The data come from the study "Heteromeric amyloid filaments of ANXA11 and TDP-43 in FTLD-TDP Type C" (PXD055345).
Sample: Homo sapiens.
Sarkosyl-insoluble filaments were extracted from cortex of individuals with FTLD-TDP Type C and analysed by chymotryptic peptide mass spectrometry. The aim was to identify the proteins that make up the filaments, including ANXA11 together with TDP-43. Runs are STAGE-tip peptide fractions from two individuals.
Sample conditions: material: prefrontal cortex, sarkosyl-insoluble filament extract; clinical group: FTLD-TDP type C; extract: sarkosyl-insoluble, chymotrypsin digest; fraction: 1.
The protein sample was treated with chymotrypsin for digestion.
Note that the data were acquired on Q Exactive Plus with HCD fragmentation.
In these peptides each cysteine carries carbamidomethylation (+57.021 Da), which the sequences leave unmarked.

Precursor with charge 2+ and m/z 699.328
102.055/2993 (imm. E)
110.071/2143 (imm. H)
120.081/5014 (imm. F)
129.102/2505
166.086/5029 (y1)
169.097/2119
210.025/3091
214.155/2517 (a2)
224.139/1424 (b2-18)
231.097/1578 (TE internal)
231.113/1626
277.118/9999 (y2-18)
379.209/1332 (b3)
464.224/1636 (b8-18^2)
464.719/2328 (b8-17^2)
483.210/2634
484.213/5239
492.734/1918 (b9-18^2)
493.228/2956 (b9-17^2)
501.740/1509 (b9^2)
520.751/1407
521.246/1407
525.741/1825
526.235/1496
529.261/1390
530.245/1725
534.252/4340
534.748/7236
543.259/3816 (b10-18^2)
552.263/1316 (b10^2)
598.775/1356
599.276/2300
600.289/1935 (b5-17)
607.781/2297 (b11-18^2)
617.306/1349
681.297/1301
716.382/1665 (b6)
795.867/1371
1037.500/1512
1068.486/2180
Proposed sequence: QLHTHVNDGTEF
Est. probability: 99%
Modifications: none; Formula: C60H88N18O21; Calculated monoisotopic mass: 1396.6371 Da; Intensity explained: 52%; Backbone bonds with an ion: 5 of 11; Protein's organism: Homo sapiens; Measured neutral mass: 1396.641 Da; Order not shown by the fragments: Q1-H3, T4-V6, N7-G9